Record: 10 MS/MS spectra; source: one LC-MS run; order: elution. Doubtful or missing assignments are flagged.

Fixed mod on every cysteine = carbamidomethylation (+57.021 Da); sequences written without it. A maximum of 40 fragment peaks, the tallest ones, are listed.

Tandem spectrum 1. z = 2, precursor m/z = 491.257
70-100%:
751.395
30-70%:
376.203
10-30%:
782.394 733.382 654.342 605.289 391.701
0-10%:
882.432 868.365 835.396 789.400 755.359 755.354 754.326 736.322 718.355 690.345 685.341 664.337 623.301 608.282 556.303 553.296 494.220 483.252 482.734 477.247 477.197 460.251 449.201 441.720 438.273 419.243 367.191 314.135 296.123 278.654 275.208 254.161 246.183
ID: VMPTDYKK
P(correct): 0.99
Modifications: none; Calculated monoisotopic mass: 980.5001 Da; Neutral mass: 980.499 Da; Residues whose order the peaks leave open: none
Peaks accounted for: {"275.208": "y2+", "296.123": "internal PTD-H2O", "314.135": "internal PTD", "367.191": "y6-H2O++", "376.203": "y6++", "438.273": "y3+", "441.720": "y7++", "477.197": "internal PTDY", "553.296": "y4+", "605.289": "internal PTDYK", "654.342": "y5+", "733.382": "y6-H2O+", "751.395": "y6+", "835.396": "b7+", "882.432": "y7+"}

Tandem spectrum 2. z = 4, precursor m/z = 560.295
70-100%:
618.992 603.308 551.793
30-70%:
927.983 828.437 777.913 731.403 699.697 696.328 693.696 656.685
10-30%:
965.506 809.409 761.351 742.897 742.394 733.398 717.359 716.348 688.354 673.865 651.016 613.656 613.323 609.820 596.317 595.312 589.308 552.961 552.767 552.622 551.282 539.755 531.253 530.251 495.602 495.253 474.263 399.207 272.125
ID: AAEIAQTAHKNGTTLKEEAVR
P(correct): 0.60
Neutral mass: 2237.151 Da
Peaks accounted for: {"272.125": "b3+", "474.263": "y4+", "603.308": "y5+", "731.403": "y6+", "733.398": "y13-NH3++"}

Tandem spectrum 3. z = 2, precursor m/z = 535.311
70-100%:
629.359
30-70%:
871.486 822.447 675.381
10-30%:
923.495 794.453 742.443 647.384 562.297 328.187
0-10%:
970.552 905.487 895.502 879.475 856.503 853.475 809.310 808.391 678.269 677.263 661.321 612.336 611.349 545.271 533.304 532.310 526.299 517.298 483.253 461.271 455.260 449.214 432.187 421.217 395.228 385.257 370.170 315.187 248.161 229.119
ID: VVEIPASNLK
P(correct): 0.90
Modifications: none; Calculated monoisotopic mass: 1068.6179 Da; Neutral mass: 1068.607 Da; Residues whose order the peaks leave open: S7-K10
Peaks accounted for: {"229.119": "internal VE", "315.187": "y6++", "328.187": "b3+", "370.170": "internal PASN", "461.271": "y4+", "483.253": "internal PASNL", "532.310": "y5+", "611.349": "y6-H2O+", "612.336": "y6-NH3+", "629.359": "y6+", "742.443": "y7+", "853.475": "y8-H2O+", "871.486": "y8+", "970.552": "y9+"}

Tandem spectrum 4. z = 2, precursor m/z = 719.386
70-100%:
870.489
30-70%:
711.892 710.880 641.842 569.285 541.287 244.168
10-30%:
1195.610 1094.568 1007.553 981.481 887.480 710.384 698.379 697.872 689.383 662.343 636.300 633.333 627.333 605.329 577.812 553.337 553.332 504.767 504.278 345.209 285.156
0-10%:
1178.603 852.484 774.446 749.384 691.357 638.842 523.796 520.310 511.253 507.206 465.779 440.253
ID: YLPFDLTNAQKK
P(correct): 0.30
Other contenders: LDYDKIQEIATK as its M+1 isotope (confidence 0.05)
More than one sequence is compatible with the scan.
Neutral mass: 1436.757 Da
Peaks accounted for, assuming the first: {"636.300": "b5+", "689.383": "y6+", "710.384": "p-H2O++", "710.880": "p-NH3++", "749.384": "b6+"}
Looks chimeric with: GVQFHPESVLTPK/2 at m/z 719.89, with y2+ 244.168, b3+ 285.156, b5+ 569.285, y8+ 870.489, b9+ 981.481, y9+ 1007.553, b10+ 1094.568, b11+ 1195.610

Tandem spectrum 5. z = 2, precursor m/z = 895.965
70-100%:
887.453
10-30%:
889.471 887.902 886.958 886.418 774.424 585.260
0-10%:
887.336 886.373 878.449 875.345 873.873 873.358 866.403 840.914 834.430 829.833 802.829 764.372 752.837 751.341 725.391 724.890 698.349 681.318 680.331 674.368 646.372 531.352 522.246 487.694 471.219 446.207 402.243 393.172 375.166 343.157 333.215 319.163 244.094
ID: unidentified
Neutral mass: 1789.915 Da

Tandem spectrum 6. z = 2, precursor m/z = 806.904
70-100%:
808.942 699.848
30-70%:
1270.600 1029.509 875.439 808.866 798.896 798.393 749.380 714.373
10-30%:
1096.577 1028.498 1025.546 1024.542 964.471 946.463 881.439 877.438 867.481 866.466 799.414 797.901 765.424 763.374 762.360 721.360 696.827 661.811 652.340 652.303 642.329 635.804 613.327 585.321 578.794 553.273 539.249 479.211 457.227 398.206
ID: DVKPYLDEFLMDK
P(correct): 0.35
Neutral mass: 1611.793 Da
Peaks accounted for: {"635.804": "y10++", "699.848": "y11++", "749.380": "y12++", "797.901": "p-H2O++", "798.393": "p-NH3++", "798.896": "p-NH3++ iso1", "1270.600": "y10+"}

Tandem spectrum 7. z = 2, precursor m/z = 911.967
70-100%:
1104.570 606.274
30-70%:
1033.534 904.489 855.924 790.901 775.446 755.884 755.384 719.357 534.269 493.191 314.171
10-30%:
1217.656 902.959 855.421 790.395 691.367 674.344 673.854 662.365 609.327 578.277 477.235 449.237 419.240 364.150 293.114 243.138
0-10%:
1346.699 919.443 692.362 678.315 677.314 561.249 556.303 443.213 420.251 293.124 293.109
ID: no peptide assigned
Neutral mass: 1821.919 Da

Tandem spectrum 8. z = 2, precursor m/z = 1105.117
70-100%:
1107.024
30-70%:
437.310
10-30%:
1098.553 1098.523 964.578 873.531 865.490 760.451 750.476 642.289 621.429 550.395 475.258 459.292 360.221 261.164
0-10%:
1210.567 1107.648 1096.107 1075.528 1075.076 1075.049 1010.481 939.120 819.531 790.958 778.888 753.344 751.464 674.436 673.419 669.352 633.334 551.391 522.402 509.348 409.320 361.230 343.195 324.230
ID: no peptide assigned
Neutral mass: 2208.219 Da

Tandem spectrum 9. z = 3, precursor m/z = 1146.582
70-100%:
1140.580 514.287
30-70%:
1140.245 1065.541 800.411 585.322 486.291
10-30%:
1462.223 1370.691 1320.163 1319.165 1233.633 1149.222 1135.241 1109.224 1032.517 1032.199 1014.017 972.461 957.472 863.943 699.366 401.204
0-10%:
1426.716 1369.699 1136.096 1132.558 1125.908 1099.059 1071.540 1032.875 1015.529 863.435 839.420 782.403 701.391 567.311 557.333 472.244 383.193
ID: no confident match
Neutral mass: 3436.724 Da

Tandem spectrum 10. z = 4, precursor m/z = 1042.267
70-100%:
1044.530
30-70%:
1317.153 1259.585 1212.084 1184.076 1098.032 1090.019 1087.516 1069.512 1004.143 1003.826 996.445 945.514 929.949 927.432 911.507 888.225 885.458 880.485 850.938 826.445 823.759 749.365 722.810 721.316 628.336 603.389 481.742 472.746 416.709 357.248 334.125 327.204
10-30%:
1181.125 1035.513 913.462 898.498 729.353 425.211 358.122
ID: no peptide assigned
Neutral mass: 4165.039 Da

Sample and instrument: Source organism: Flavobacterium sp. F52. Recorded for this sample: material: whole cells; medium: minimal A medium with glucose. Proteolytic enzyme: trypsin. Measurements were performed with Orbitrap Fusion as the instrument.